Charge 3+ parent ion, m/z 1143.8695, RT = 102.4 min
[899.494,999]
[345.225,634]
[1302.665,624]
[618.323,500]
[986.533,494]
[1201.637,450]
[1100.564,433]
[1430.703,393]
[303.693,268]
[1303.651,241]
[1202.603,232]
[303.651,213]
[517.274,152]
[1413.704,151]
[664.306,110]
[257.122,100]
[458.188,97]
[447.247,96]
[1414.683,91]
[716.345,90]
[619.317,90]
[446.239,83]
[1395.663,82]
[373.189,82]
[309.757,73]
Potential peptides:
* MLQQYNTYWSNIDDNIQTTNSPAITGDGIR - 0.90
Mods: none
Error: -2.2 ppm
Backbone bonds with an ion: 11 of 29
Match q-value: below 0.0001
Protein: Urocanate reductase (urdA, Q8DW88)
Location: 547-576
Protein's organism: Streptococcus mutans
Order taken from the database: M1-Q3, Q4-Y5, N6-I16, P22-I24, G26-D27, G28-R30
Ions assigned:
[899.494,999] y(9)
[345.225,634] y(3)
[1302.665,624] y(13)
[618.323,500] y(6)
[986.533,494] y(10)
[1201.637,450] y(12)
[1100.564,433] y(11)
[1430.703,393] y(14)
[303.693,268] ?
[1303.651,241] ?
[1202.603,232] ?
[303.651,213] ?
[517.274,152] y(5)
[1413.704,151] y(14)-NH3
[664.306,110] b(5)
[257.122,100] int QQ
[458.188,97] int NIDD
[447.247,96] ?
[1414.683,91] ?
[716.345,90] ?
[619.317,90] ?
[446.239,83] ?
[1395.663,82] ?
[373.189,82] b(3)
[309.757,73] ?

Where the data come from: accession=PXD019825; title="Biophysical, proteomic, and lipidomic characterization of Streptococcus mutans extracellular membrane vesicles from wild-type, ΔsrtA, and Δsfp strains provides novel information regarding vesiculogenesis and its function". The sample is from Streptococcus mutans serotype C. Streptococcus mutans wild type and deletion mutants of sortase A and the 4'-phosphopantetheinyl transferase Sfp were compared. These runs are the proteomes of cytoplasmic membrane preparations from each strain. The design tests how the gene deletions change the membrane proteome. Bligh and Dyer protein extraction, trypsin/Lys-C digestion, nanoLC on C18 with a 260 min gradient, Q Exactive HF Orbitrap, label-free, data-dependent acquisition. Enzyme used for proteolysis: trypsin. Spectra were acquired on Q Exactive HF.